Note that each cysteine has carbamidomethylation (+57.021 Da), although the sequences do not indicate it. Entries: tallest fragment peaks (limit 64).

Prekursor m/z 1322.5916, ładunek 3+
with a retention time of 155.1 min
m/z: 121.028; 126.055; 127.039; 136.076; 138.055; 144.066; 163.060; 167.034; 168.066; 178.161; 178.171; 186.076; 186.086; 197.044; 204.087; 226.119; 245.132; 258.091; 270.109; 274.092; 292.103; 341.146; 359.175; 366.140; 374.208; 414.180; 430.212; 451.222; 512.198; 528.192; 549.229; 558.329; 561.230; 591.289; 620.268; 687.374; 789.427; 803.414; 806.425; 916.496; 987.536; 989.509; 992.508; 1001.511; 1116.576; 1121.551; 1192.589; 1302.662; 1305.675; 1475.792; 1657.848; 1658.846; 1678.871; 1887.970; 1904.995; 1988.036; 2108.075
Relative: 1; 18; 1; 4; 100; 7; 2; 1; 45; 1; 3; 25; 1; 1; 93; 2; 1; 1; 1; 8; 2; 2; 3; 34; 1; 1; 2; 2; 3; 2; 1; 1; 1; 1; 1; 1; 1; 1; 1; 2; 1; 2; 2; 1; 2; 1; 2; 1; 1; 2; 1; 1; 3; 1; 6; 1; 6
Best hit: LMNAPLYLAEWQNITK plus an N-glycan near 2061 Da; its composition is open
Confidence in the match: fairly confident, 90%
Precursor neutral mass: 3964.753 Da
Explained peaks:
789.427	y6
989.509	y8
1475.792	y12
245.132	b2
359.175	b3
430.212	b4
803.414	b7
916.496	b8
987.536	b9
1116.576	b10
1302.662	b11
1657.848	b14
451.222	y7-17^2+
138.055	oxonium HexNAc fragment
144.066	oxonium HexNAc fragment
168.066	oxonium HexNAc-2H2O
186.076	oxonium HexNAc-H2O
204.087	oxonium HexNAc
366.140	oxonium HexHexNAc
512.198	oxonium HexHexNAcFuc
528.192	oxonium Hex2HexNAc
1904.995	Y0
2108.075	Y1
186.086	internal-NA
374.208	internal-PLY
414.180	internal-MNAP
558.329	internal-PLYLA
687.374	internal-PLYLAE
136.076	Imm-Y
1658.846	b14 iso1

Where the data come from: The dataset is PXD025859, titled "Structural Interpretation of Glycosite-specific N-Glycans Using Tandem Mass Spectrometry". The peptides come from proteins digested with trypsin. Peptides were fragmented with HCD and the spectra were recorded on Orbitrap Fusion Lumos.